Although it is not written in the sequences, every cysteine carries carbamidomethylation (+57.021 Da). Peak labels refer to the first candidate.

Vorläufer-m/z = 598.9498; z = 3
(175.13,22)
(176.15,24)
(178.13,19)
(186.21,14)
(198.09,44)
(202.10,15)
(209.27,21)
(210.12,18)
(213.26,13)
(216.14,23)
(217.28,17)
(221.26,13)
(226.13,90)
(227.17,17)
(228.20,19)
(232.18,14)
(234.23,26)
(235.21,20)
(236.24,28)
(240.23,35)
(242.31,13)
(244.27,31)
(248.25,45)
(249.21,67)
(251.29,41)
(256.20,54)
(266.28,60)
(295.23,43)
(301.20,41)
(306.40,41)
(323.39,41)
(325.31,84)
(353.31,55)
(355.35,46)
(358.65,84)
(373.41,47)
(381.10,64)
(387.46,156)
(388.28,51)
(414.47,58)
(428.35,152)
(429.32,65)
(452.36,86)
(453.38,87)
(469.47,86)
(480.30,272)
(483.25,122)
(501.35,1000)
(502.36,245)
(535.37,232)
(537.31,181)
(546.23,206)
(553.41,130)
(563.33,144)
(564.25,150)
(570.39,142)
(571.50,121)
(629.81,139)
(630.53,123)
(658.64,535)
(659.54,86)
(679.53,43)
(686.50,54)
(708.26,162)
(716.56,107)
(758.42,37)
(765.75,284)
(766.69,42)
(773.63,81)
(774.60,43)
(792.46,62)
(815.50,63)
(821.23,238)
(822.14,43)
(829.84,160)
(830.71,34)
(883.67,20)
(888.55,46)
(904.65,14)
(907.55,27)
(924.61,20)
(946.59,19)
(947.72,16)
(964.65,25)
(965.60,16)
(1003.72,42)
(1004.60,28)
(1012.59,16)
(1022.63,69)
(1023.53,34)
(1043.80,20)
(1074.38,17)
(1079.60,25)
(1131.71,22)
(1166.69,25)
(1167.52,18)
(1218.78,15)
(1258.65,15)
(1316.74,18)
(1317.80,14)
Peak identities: 175.13 [y1] | 716.56 [y6] | 358.65 [y6++] | 387.46 [y7++] | 658.64 [y11++] | 829.84 [y14++] | 480.30 [b4] | 1022.63 [b8] | 1079.60 [b9] | 1023.53 [b8 13C]
Proposed sequence: HDVQDQWIGPGNICR
Probability: 70%
Not ruled out: none

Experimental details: Material from Homo sapiens was analysed. Sample conditions: strain: MDA-MB-231; material: cells; extract: avidin pulldown of biotinylated proteins. The proteins were cleaved with trypsin. Mass spectrometer used: LTQ Orbitrap Velos. Fragment masses are of low resolution, good to about 0.5 m/z.